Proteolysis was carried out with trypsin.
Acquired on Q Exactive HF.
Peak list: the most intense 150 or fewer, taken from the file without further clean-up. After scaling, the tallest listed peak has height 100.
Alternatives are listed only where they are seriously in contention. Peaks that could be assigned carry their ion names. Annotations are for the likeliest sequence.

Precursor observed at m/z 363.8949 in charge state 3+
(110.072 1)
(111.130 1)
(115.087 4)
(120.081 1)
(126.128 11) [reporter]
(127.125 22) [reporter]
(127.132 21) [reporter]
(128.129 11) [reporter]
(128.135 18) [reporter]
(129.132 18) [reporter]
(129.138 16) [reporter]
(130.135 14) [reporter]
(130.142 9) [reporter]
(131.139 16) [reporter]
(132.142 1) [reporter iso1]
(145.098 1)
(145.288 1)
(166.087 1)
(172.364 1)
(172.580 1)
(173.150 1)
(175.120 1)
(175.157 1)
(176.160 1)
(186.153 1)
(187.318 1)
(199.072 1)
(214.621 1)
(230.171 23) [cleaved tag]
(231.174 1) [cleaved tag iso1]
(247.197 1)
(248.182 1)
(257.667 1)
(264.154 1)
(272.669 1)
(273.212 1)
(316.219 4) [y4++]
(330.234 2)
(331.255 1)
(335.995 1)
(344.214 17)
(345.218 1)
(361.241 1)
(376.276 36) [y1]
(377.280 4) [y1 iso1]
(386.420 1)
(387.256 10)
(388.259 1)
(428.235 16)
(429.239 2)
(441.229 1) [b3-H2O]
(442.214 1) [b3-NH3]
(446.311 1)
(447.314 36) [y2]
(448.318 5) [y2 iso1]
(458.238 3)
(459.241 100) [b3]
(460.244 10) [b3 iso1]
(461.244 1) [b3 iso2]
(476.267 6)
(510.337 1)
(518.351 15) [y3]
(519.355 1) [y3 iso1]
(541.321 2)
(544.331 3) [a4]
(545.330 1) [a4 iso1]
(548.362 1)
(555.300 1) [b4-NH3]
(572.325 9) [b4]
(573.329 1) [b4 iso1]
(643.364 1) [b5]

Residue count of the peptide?
Residue count: 7.

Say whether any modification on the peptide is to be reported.
Yes. Mods: acetylation on the N-terminus, oxidation on M1 and a TMT 6/10/11-plex tag on K7.

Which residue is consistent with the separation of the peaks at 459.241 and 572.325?
That is a gap of 113.084, so it matches leucine or isoleucine (L/I) (residue mass 113.084).

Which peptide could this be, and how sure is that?
* [+42.0106]-M[+15.9949]LRLAAK[+229.1629], probability 98%